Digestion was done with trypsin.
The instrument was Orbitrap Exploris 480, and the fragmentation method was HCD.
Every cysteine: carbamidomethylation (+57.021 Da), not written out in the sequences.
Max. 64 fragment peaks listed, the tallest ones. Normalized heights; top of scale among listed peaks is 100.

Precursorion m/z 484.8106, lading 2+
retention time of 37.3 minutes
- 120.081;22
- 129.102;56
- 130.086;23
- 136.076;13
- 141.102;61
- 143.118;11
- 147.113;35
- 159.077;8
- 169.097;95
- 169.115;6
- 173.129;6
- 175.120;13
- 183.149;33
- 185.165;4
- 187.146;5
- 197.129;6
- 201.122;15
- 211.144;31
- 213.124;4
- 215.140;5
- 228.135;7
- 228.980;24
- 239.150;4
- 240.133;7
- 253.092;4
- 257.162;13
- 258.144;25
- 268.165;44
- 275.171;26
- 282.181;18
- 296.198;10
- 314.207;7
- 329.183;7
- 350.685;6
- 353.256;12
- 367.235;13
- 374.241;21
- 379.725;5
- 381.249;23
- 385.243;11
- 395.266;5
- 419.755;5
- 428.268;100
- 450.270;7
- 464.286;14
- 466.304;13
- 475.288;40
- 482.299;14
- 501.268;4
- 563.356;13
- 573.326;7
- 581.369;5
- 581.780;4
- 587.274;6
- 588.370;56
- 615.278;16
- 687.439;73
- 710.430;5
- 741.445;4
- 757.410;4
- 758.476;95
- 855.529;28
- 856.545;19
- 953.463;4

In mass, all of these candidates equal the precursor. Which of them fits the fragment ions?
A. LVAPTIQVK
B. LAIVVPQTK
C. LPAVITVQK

Answer: C
Per candidate, the matched b and y ions number 7 for A, 3 for B and 12 for C.

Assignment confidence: near certain, 99%
Fragment matches: 147.113 y1; 275.171 y2; 374.241 y3; 475.288 y4; 588.370 y5; 687.439 y6; 758.476 y7; 855.529 y8; 428.268 y8^2; 211.144 b2; 282.181 b3; 381.249 b4; 129.102 y1-H2O; 130.086 y1-NH3; 257.162 y2-H2O; 258.144 y2-NH3; 741.445 y7-NH3; 419.755 y8-NH3^2; 183.149 a2; 353.256 a4; 141.102 internal PA-CO; 169.097 internal PA; 173.129 internal TV-CO; 187.146 internal IT-CO; 197.129 internal IT-H2O; 201.122 internal TV; 215.140 internal IT; 228.135 internal VQ; 268.165 internal PAV; 296.198 internal VIT-H2O; 314.207 internal VIT; 329.183 internal TVQ; 385.243 internal AVIT; 482.299 internal PAVIT; 581.369 internal PAVITV